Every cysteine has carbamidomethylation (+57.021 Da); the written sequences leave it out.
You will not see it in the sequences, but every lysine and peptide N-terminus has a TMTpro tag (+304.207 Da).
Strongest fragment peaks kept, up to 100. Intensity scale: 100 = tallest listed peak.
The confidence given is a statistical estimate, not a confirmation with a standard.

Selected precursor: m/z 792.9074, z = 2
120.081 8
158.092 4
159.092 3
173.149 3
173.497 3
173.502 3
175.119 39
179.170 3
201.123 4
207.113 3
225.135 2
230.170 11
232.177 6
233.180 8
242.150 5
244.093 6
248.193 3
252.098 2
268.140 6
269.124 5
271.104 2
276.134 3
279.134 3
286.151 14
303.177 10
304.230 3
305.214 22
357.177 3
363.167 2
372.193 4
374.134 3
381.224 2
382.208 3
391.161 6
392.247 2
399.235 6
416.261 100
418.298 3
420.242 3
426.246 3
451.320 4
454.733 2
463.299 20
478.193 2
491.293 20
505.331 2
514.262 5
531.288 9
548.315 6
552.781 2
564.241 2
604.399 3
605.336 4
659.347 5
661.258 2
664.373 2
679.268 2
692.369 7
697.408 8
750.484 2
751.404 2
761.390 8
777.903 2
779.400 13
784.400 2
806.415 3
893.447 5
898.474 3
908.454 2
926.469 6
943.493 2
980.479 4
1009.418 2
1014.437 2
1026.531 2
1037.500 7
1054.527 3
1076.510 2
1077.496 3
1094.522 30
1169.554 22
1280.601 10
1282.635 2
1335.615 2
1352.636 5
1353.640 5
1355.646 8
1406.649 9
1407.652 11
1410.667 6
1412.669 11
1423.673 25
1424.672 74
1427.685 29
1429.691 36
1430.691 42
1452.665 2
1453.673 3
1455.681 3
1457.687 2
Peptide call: WGGSSFQDIQR [very high]
PTMs: only the fixed ones; Formula: C64[13C]7H106N18[15N]2O21; Matched intensity: 51%; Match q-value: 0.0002; Source protein: Leucine-rich glioma-inactivated protein 1 (Lgi1, Q8K4Y5); Organism: Rattus norvegicus; Order not fixed by the main ion series: none
Fragment annotation: immonium F 120.08, y1-NH3 158.09, immonium W 159.09, y1 175.12, internal IQ 242.15, internal QD 244.09, internal FQ 276.13, y2-NH3 286.15, y2 303.18, intact tag 305.21, internal QDI 357.18, internal SFQ 363.17, internal FQD 391.16, y3-NH3 399.24, y3 416.26, a1 463.30, internal SFQD 478.19, b1 491.29, y4-NH3 514.26, y4 531.29, b2 548.32, b3 605.34, y5 659.35, a4 664.37, b4 692.37, a5 751.40, b5-H2O 761.39, b5 779.40, precursor-NH3^2+ 784.40, y6 806.42, y7 893.45, a6 898.47, b6-H2O 908.45, b6 926.47, y8 980.48, a7 1026.53, y9 1037.50, b7 1054.53, y10-H2O 1076.51, y10-NH3 1077.50, y10 1094.52, b8 1169.55, b9 1282.64

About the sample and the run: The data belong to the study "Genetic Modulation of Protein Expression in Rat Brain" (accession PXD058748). Origin (species): Rattus norvegicus. Experimental condition: material: whole brain. Digestion enzyme: trypsin. MS instrument: Orbitrap Fusion | fragmentation: HCD.